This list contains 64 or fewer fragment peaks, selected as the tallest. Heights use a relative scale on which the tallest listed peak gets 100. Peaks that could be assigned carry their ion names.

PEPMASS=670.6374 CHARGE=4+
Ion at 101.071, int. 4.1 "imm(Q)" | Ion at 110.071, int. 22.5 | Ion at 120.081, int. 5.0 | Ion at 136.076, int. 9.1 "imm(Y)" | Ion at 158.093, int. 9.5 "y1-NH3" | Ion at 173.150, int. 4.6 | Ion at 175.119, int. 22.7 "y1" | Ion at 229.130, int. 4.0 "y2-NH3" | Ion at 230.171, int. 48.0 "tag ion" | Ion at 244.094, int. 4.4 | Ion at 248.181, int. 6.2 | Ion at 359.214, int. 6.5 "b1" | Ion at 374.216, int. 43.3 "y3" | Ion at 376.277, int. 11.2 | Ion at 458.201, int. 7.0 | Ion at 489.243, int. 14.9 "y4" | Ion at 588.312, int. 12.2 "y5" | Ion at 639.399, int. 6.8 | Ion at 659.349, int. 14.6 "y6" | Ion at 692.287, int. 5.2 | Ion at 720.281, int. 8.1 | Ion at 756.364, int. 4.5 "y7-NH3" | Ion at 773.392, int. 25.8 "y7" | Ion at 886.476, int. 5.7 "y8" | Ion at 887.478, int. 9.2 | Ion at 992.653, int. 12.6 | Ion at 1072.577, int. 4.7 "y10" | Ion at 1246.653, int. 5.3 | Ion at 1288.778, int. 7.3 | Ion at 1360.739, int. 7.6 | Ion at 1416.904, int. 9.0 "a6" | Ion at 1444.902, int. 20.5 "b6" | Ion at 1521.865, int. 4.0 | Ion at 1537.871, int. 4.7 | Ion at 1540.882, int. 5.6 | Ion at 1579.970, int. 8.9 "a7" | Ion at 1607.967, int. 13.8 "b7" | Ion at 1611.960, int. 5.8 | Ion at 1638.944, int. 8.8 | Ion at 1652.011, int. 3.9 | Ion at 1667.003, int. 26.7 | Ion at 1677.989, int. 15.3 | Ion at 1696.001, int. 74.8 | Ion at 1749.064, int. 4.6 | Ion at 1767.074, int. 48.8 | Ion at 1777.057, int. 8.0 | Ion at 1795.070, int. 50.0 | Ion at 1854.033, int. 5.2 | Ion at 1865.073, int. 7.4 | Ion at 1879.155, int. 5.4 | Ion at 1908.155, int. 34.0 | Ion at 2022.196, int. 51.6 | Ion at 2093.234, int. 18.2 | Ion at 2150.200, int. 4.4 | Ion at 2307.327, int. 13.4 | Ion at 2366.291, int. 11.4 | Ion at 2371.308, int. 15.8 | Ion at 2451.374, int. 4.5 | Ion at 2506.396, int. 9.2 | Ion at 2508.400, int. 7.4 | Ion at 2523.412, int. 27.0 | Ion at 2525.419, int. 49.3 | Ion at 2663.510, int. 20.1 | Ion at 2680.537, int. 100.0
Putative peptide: (tmt)-ELK(tmt)EK(tmt)EYSVLNAVDQAR
Confidence: very strong
Mods: a TMT 6/10/11-plex tag on the N-terminus, a TMT 6/10/11-plex tag on K3 and a TMT 6/10/11-plex tag on K5
Calculated mass: 2678.5212 Da
Protein: Utrophin (UTRN, P46939)
Organism: Homo sapiens
Neutral mass: 2678.520 Da
Order not fixed by the main ion series: L2-E6, S8-V9, Q15-A16

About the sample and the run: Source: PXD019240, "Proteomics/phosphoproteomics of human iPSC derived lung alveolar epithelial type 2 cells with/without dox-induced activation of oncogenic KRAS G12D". Source organism: Homo sapiens. The sample: strain: iPSC line with NKX2-1 GFP and SFTPC tdTomato reporters; material: iPSC-derived alveolar epithelial type 2 cells; genotype: doxycycline-inducible KRAS G12D in AAVS1; extract: whole proteome; tmt mix: doxycycline vs vehicle. The sample was digested using trypsin. Instrument used: Q Exactive HF-X. Peaks come from MaxQuant's processed lists, in which most multiply charged fragments are given as 1+.